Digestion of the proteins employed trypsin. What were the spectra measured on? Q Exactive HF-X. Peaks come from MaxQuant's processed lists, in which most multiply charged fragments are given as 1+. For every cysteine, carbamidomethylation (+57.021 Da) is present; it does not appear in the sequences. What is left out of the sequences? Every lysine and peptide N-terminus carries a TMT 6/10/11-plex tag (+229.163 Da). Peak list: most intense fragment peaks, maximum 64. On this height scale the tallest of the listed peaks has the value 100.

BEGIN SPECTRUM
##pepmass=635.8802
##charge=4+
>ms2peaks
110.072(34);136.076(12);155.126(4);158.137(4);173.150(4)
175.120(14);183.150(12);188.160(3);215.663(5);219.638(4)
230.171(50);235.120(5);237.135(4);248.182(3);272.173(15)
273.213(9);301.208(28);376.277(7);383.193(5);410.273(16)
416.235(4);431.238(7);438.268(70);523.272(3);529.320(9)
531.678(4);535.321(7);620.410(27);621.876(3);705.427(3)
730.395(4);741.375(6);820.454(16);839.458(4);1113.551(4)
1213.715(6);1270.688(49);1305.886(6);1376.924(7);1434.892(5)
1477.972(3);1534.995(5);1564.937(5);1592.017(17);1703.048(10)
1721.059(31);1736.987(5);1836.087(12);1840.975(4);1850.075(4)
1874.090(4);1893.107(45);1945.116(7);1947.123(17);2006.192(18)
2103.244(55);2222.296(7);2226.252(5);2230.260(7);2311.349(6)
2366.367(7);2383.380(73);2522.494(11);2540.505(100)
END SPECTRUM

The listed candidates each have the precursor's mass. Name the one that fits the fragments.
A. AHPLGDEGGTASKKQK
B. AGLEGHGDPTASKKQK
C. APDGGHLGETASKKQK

The answer is A. b and y ions with a match: 17 for A, 5 for B and 5 for C.

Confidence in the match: firm, 99%
Peak labels: precursor at 2540.51 | b2 at 438.27 | y14 at 2103.24 | tag ion at 230.17 | y12 at 1893.11 | imm. H at 110.07 | y10 at 1721.06 | b1 at 301.21 | y13 at 2006.19 | y9 at 1592.02 | a2 at 410.27 | b6 at 820.45 | y11 at 1836.09 | y10-H2O at 1703.05 | a1 at 273.21 | b3 at 535.32 | y1 at 376.28 | y6 at 1376.92 | y15-H2O at 2222.30 | y5 at 1305.89 | internal HP at 235.12 | internal PLGD at 383.19 | y8 at 1535.00 | b2++ at 219.64 | y7 at 1477.97 | b9-H2O++ at 523.27 | b5 at 705.43